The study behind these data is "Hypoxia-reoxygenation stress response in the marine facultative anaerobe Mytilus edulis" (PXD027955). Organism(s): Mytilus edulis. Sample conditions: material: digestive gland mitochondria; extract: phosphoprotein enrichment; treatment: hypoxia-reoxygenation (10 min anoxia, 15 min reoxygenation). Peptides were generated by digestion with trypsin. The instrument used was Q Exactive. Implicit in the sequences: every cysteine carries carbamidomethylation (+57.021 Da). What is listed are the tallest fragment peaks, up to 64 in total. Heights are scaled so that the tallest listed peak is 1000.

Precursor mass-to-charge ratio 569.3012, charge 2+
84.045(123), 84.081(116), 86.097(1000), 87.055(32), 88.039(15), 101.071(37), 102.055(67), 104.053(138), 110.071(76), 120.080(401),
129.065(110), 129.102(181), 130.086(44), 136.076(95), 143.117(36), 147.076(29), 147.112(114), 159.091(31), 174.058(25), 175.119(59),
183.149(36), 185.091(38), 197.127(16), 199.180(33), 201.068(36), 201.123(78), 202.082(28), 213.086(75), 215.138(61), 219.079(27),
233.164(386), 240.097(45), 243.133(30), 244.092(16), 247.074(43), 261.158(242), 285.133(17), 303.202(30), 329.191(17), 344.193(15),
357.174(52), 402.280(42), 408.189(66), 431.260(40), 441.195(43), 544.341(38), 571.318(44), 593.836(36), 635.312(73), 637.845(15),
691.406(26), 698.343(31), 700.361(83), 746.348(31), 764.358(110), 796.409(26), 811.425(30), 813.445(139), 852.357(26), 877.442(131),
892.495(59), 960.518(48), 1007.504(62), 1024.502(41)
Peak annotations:
y1 147.112
y3 408.189
y5 635.312
y6 764.358
y8 1024.502
b2 261.158
b7 877.442
y1-H2O 129.102
y1-NH3 130.086
y3-CH4SO 344.193
y5-CH4SO 571.318
y6-CH4SO 700.361
y6-H2O 746.348
y7-CH4SO 813.445
a2 233.164
int IE-CO 215.138
int IE 243.133
int EN 244.092
int IEN 357.174
immonium E-H2O 84.045
immonium K-NH3 84.081
immonium L/I 86.097
immonium N 87.055
immonium E 102.055
immonium M 104.053
immonium F 120.080
Match: IFIENLM(+15.99)NK
Chance of being right: 99%
Other contenders: -
Chemical formula: C51H84N12O15S | Precursor mass error: -1.9 ppm | Cleavages seen: 7 of 8 | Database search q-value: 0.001 | From protein: E3 ubiquitin-protein ligase CBL (MEDL_9539, A0A8S3QIL2) | Protein positions: 95-103 | Observed mass: 1136.588 Da | Order taken from the database: N5-L6